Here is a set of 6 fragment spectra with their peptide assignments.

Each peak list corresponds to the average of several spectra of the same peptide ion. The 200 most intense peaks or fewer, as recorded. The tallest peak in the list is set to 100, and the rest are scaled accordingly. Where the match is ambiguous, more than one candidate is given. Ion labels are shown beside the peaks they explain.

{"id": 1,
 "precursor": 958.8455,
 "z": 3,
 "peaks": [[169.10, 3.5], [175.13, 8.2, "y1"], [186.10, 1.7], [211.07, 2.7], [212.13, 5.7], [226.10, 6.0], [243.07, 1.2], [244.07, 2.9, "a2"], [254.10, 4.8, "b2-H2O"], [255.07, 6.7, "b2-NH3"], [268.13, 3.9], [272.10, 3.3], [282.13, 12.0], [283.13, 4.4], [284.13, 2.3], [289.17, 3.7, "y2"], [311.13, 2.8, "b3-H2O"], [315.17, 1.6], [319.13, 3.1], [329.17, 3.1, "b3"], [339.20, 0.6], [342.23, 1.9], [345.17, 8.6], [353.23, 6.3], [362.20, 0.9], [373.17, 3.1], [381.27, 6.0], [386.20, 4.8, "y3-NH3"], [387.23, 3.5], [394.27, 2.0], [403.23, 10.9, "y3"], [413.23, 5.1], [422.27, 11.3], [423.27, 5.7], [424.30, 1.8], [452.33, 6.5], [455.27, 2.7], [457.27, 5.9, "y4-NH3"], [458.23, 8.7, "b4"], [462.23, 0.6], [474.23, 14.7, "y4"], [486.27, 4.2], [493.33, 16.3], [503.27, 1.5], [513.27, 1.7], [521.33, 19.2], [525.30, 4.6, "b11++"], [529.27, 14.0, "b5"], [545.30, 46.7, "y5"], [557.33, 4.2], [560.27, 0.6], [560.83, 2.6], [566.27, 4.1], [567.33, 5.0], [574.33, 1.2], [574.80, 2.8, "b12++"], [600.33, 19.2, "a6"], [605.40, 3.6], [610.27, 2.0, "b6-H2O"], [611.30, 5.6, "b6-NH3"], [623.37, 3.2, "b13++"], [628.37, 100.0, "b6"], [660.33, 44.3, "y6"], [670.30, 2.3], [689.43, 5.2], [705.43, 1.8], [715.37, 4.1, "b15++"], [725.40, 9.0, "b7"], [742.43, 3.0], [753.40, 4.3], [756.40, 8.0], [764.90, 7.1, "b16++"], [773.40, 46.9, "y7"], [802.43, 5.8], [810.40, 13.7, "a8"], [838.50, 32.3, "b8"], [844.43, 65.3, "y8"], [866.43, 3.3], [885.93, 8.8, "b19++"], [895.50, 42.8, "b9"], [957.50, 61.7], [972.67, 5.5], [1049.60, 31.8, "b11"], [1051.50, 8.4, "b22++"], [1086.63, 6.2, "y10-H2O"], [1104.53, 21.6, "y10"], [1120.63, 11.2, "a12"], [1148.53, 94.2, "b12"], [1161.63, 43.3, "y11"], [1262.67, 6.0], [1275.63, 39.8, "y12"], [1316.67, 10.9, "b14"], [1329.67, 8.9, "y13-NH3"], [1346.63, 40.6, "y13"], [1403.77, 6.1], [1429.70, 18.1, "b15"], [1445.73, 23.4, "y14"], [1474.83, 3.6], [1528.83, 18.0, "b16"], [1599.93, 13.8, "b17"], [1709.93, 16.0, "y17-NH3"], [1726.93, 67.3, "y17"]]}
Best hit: DRGEAVPLGPGVPALVANGFLALDAANNR
Confidence: 99%
Modifications: none
Calculated monoisotopic mass: 2873.5148 Da
Backbone bonds with an ion: 24 of 28

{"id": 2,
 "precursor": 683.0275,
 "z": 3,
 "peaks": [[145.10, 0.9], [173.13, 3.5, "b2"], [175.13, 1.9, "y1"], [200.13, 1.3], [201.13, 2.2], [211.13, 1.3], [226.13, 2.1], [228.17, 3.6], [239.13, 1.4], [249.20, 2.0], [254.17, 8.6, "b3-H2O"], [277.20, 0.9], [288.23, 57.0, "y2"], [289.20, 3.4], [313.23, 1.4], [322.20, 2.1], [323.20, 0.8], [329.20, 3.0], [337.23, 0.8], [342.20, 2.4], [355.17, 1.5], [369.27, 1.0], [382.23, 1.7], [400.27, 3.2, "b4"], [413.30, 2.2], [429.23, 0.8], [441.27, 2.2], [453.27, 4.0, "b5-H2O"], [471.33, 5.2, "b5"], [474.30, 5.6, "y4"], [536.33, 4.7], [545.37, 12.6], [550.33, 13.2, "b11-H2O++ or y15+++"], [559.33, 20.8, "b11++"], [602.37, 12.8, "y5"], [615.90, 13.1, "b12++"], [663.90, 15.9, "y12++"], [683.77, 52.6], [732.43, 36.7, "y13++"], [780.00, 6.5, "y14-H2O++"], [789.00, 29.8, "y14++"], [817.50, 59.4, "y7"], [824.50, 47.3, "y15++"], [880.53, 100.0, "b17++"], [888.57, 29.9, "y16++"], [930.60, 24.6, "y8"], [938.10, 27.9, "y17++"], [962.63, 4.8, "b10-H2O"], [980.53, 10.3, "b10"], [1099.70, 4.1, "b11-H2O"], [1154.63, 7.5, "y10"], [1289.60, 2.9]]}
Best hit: ATVQALHTASHLSQQADLR
Confidence: 99%
Modifications: none
Calculated monoisotopic mass: 2046.0606 Da
Backbone bonds with an ion: 14 of 18

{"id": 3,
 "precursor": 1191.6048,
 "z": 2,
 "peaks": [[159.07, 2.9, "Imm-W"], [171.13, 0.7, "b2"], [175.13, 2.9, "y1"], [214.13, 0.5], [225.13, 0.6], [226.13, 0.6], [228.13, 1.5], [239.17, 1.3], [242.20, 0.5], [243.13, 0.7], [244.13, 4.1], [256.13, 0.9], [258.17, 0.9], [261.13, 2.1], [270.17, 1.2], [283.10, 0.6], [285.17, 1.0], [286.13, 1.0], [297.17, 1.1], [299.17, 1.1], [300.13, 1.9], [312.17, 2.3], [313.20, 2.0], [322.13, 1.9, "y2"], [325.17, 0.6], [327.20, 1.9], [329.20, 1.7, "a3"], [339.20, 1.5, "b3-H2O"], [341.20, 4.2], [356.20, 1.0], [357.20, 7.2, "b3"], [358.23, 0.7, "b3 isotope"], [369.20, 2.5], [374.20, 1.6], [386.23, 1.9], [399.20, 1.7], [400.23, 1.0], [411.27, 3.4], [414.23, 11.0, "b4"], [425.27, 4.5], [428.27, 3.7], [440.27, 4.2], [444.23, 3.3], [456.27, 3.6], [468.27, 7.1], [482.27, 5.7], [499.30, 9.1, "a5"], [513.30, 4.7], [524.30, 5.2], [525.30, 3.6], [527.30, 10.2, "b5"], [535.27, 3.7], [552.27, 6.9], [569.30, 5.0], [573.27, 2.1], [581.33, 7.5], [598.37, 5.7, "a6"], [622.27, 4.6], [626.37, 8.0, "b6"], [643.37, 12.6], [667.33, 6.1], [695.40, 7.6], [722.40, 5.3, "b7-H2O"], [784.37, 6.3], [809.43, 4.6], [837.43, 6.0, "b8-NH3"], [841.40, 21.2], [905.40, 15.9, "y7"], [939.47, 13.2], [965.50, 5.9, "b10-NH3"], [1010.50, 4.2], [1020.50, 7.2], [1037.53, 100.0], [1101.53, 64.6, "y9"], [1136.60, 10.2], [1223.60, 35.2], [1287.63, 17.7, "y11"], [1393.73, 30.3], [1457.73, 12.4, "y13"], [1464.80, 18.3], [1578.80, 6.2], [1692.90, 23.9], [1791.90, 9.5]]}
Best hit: GLWGLVNNAGISVPVGPNEWM[Oxidation]R
Confidence: 90%
Modifications: oxidation on M21
Calculated monoisotopic mass: 2381.1950 Da
Backbone bonds with an ion: 11 of 21

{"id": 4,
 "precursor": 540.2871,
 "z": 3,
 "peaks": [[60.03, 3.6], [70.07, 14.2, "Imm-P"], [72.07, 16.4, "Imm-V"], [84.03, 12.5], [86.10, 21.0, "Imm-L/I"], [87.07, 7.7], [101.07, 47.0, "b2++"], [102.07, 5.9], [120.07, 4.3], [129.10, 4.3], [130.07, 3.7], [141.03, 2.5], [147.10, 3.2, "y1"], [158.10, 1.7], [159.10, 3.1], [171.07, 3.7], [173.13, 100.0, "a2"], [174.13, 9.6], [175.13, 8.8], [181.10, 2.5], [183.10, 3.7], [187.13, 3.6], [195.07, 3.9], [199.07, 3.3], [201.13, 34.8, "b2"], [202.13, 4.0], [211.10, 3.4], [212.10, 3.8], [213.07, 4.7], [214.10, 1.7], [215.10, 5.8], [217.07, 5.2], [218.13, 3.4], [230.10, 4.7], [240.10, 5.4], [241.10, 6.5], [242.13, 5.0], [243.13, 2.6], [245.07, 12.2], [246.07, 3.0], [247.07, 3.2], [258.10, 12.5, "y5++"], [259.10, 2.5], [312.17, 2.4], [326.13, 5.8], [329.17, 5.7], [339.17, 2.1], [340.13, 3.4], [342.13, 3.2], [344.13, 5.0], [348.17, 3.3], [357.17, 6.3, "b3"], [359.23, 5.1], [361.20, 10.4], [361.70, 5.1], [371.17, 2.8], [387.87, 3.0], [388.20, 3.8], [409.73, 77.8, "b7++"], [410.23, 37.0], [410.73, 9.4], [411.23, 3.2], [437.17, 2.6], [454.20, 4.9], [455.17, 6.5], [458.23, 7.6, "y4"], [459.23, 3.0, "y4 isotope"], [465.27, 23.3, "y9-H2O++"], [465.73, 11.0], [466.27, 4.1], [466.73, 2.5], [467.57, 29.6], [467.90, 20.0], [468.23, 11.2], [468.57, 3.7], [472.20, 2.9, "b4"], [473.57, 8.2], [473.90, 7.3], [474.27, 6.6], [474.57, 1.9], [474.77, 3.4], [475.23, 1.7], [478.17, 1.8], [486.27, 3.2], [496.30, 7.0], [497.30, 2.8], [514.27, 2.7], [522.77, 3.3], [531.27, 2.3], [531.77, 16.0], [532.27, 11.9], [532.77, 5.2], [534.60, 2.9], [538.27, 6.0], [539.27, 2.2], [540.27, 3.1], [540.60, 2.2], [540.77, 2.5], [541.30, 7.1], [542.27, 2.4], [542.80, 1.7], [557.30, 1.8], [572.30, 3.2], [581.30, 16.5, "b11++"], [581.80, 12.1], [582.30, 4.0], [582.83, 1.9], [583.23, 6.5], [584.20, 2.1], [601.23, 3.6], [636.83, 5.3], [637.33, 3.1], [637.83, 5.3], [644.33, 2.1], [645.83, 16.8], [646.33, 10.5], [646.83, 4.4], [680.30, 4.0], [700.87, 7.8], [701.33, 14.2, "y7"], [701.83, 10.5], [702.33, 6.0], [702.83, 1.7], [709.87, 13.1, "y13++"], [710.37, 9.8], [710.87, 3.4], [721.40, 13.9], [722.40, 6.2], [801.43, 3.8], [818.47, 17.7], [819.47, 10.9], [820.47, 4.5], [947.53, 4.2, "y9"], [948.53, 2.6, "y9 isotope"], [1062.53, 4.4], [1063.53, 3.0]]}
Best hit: AERDISM[Oxidation]VVSGLTPK
Confidence: 99%
Modifications: oxidation on M7
Calculated monoisotopic mass: 1617.8396 Da
Backbone bonds with an ion: 9 of 14

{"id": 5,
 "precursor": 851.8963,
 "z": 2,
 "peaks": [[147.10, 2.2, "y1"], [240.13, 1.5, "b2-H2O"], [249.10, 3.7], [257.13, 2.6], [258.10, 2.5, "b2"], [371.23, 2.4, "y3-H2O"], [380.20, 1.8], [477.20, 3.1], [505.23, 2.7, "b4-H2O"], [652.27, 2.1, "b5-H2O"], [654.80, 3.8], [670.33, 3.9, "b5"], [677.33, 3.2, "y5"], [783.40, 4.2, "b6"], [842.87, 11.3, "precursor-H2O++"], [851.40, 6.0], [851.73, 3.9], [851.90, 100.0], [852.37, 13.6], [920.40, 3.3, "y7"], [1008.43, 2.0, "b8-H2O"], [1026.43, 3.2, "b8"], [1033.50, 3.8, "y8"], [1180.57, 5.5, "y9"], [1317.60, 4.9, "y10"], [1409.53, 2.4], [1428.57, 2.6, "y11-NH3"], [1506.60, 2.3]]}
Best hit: EQQHFLQDC[Carbamidomethyl]QELK
Confidence: 99%
Modifications: carbamidomethylation on C9
Calculated monoisotopic mass: 1701.7781 Da
Backbone bonds with an ion: 7 of 12

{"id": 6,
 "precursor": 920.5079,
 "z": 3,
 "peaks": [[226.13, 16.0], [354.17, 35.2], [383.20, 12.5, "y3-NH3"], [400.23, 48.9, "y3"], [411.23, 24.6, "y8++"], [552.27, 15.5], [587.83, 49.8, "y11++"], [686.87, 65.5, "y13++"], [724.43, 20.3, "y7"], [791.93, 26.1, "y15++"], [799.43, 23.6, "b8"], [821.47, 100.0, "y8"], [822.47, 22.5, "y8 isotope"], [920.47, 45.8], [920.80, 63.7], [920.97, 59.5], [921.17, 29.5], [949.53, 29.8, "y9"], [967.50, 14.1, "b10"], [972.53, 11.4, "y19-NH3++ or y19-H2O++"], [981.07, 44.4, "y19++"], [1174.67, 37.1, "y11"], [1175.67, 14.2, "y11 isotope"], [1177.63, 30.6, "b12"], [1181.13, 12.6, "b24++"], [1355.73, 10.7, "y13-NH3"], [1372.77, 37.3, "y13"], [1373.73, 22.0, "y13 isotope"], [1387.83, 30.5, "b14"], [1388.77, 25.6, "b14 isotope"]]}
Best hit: LLEGSLGEPAPLPLPTPQQPPAGVPQR
Confidence: 90%
Modifications: none
Calculated monoisotopic mass: 2758.5018 Da
Backbone bonds with an ion: 9 of 26

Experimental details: The sample analysed here came from Rattus norvegicus. The method of fragmentation was CID. Fragments were measured at unit resolution, so match them within 0.5 m/z.